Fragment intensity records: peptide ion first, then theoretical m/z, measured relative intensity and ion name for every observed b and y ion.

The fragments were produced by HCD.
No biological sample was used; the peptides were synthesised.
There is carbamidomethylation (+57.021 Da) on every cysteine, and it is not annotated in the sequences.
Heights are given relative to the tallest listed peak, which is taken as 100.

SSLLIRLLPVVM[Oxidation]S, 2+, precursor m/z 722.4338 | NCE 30
[
106.05 / 2% y1
253.09 / 51% y2
288.16 / 7% b3
352.15 / 26% y3
401.24 / 4% b4
448.80 / 2% b8++
497.33 / 8% b9++
546.86 / 5% b10++
548.27 / 53% y5
596.39 / 3% b11++
670.42 / 6% b6
783.51 / 11% b7
896.59 / 100% b8
930.54 / 3% y8
1043.63 / 5% y9
1092.71 / 44% b10
1191.78 / 48% b11
]

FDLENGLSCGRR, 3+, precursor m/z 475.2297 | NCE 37
[
175.12 / 39% y1
263.10 / 34% b2
274.64 / 2% y4++
318.16 / 6% y5++
374.70 / 6% y6++
376.19 / 1% b3
388.24 / 3% y3
403.21 / 22% y7++
460.23 / 73% y8++
524.75 / 50% y9++
548.27 / 3% y4
581.29 / 100% y10++
619.27 / 12% b5
635.30 / 9% y5
638.81 / 58% y11++
789.38 / 4% b7
805.41 / 3% y7
919.45 / 2% y8
1048.50 / 2% y9
]

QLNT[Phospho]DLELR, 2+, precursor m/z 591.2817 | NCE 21
[
175.12 / 71% y1
242.15 / 37% b2
288.20 / 100% y2
356.19 / 9% b3
417.25 / 93% y3
470.71 / 39% y7++
530.33 / 63% y4
645.36 / 52% y5
652.23 / 14% b5
826.37 / 23% y6
894.36 / 11% b7
940.41 / 79% y7
]

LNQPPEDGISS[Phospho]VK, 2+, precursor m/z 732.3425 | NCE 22
[
147.11 / 5% y1
228.13 / 12% b2
246.18 / 3% y2
356.19 / 50% b3
413.18 / 2% y3
453.25 / 2% b4
500.21 / 5% y4
506.22 / 3% y9++
554.75 / 27% y10++
618.78 / 17% y11++
670.32 / 7% y6
675.80 / 5% y12++
785.34 / 4% y7
794.37 / 2% b7
964.47 / 2% b9
1011.44 / 17% y9
1108.49 / 100% y10
]

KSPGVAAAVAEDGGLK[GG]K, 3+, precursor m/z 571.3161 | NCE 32
[
147.11 / 19% y1
216.13 / 9% b2
280.18 / 6% y4++
306.18 / 14% b7++
313.19 / 7% b3
341.70 / 25% b8++
389.25 / 29% y2
391.23 / 7% b9++
466.25 / 3% y8++
469.28 / 9% b5
491.27 / 5% b11++
502.33 / 13% y3
540.31 / 12% b6
551.30 / 3% y10++
559.36 / 21% y4
611.35 / 39% b7
616.38 / 49% y5
682.39 / 100% b8
731.40 / 61% y6
781.46 / 49% b9
852.49 / 19% b10
860.45 / 40% y7
931.48 / 43% y8
1030.55 / 7% y9
]

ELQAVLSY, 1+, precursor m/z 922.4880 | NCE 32
[
182.08 / 2% y1
243.13 / 13% b2
269.11 / 11% y2
371.19 / 72% b3
382.20 / 4% y3
442.23 / 100% b4
541.30 / 38% b5
654.38 / 6% b6
741.41 / 2% b7
]

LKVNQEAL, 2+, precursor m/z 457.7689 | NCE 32
[
132.10 / 100% y1
203.14 / 36% y2
242.19 / 22% b2
292.18 / 6% b5++
332.18 / 1% y3
341.25 / 12% b3
356.70 / 8% b6++
455.30 / 6% b4
460.24 / 1% y4
583.36 / 14% b5
712.40 / 23% b6
783.44 / 20% b7
801.45 / 6% y7
]

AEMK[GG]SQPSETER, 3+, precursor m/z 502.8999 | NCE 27
[
175.12 / 8% y1
201.09 / 36% b2
287.64 / 3% b4++
304.16 / 2% y2
331.15 / 2% b5++
332.13 / 4% b3
359.67 / 67% y6++
395.18 / 3% b6++
405.21 / 13% y3
534.25 / 20% y4
574.27 / 9% b4
588.29 / 10% y9++
621.28 / 28% y5
653.81 / 25% y10++
661.30 / 4% b5
718.34 / 100% y6
789.36 / 11% b6
846.40 / 2% y7
933.43 / 9% y8
]

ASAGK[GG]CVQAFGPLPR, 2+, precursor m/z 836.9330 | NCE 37
[
159.08 / 6% b2
175.12 / 9% y1
272.17 / 25% y2
287.14 / 2% b4
482.31 / 14% y4
529.27 / 6% b5
539.33 / 38% y5
686.40 / 29% y6
689.30 / 2% b6
757.44 / 44% y7
885.49 / 63% y8
984.56 / 50% y9
1144.59 / 100% y10
1386.73 / 5% y11
1443.75 / 9% y12
1514.79 / 3% y13
]

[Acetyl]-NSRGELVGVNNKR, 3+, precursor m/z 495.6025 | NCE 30
[
175.12 / 7% y1
266.15 / 6% y4++
293.63 / 2% b5++
303.21 / 3% y2
315.69 / 8% y5++
344.20 / 29% y6++
350.17 / 3% b6++
393.73 / 11% y7++
399.71 / 2% b7++
417.26 / 7% y3
428.22 / 2% b8++
450.27 / 2% y8++
531.30 / 48% y4
543.31 / 2% y10++
586.26 / 59% b5
630.37 / 12% y5
664.87 / 6% y12++
687.39 / 100% y6
699.34 / 97% b6
786.46 / 12% y7
798.41 / 14% b7
855.43 / 28% b8
954.50 / 3% b9
]